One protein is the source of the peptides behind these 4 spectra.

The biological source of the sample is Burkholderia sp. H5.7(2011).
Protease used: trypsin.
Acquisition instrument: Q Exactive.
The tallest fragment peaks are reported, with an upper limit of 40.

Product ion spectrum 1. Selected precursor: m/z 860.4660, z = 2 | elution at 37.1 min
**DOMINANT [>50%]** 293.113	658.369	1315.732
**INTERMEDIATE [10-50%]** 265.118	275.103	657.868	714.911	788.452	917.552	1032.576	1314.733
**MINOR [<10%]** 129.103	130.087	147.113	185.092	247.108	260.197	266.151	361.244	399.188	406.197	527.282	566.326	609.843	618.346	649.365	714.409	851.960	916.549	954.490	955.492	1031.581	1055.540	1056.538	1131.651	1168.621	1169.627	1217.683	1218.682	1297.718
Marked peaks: 147.113: y1 +K | 260.197: y2 +L | 361.244: y3 +T | 618.346: y5 +QE | 788.452: y7 +GI | 916.549: y8 +K | 1031.581: y9 +D | 1217.683: y11 +SV | 1314.733: y12 +P | 657.868: y12²⁺ | 714.409: y13²⁺ +I | 293.113: b2 +EY | 406.197: b3 +I | 129.103: y1-H2O | 130.087: y1-NH3 | 275.103: b2-H2O | 265.118: a2 | 185.092: internal-PS | 399.188: internal-PSVD | 527.282: internal-PSVDK
Peptide candidates:
1. EYIPSVDKGIQETLK [very high, 99%]

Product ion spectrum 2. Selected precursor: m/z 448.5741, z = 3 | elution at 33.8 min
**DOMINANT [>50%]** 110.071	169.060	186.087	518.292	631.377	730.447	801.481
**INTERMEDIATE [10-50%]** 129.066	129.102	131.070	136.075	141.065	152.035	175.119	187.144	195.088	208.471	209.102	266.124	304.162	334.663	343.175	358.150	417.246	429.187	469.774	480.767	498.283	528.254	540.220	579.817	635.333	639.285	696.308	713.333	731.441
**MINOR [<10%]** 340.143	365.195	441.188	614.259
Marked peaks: 175.119: y1 +R | 304.162: y2 +E | 417.246: y3 +L | 518.292: y4 +T | 631.377: y5 +I | 730.447: y6 +V | 801.481: y7 +A | 469.774: y8²⁺ +H | 498.283: y9²⁺ +G | 579.817: y10²⁺ +Y | 186.087: b2 +GQ | 713.333: b7 | 635.333: y11-NH3²⁺ | 169.060: b2-NH3 | 696.308: b7-NH3 | 195.088: internal-GH | 209.102: internal-HA | 266.124: internal-GHA | 358.150: internal-YGH | 365.195: internal-GHAV | 429.187: internal-YGHA | 110.071: imm. H | 136.075: imm. Y
Peptide candidates:
1. GQYGHAVITLER [very high, 99%]

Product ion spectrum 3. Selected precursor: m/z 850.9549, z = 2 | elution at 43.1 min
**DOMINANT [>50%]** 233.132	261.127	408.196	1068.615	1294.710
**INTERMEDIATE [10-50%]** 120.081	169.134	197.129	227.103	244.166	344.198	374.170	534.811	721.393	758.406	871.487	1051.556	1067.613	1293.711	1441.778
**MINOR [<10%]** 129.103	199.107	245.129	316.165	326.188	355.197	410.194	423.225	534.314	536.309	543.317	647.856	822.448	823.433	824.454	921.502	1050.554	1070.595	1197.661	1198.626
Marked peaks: 244.166: y2 +PK | 543.317: y5 +AVE | 758.406: y7 +SQ | 871.487: y8 +I | 1067.613: y10 +PV | 534.314: y10²⁺ | 1293.711: y12 +PE | 261.127: b2 +M[Oxidation]I | 408.196: b3 +F | 129.103: y1-H2O | 355.197: y3-H2O | 197.129: b2-CH4SO | 344.198: b3-CH4SO | 233.132: a2 | 199.107: internal-PE-CO | 227.103: internal-PE | 245.129: internal-FP | 374.170: internal-FPE | 423.225: internal-PEPV | 536.309: internal-PEPVI | 120.081: imm. F
Peptide candidates:
1. M[Oxidation]IFPEPVISQAVEPK [very high, 99%]

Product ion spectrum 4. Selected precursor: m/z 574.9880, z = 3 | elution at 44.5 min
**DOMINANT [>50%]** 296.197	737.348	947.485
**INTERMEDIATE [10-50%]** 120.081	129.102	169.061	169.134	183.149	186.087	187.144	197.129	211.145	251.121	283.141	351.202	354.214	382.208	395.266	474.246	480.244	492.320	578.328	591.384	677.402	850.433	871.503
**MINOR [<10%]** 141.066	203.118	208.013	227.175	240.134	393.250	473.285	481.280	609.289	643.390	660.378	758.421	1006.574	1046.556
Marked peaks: 351.202: y3 +GFK | 480.244: y4 +E | 609.289: y5 +E | 737.348: y7 +GA | 850.433: y8 +I | 947.485: y9 +P | 474.246: y9²⁺ | 1046.556: y10 +V | 186.087: b2 +AN | 283.141: b3 +P | 382.208: b4 +V | 578.328: b6 +PV | 677.402: b7 +V | 129.102: y1-H2O | 169.061: b2-NH3 | 660.378: b7-NH3 | 354.214: a4 | 169.134: internal-PV-CO | 183.149: internal-PI-CO | 197.129: internal-PV | 211.145: internal-PI | 296.197: internal-VPV | 393.250: internal-PVPV | 395.266: internal-VPVV | 492.320: internal-PVPVV | 591.384: internal-PVPVVV | 120.081: imm. F
Peptide candidates:
1. ANPVPVVVPIGAEEGFK [very high, 99%]

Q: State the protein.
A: Elongation factor G (fusA, A0A0J5VT33, Burkholderia cepacia).

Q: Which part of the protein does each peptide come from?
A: ANPVPVVVPIGAEEGFK (164-180), MIFPEPVISQAVEPK (407-421), GQYGHAVITLER (511-522), EYIPSVDKGIQETLK (543-557).

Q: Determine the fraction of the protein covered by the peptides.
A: 59 of the 700 residues, or 8%.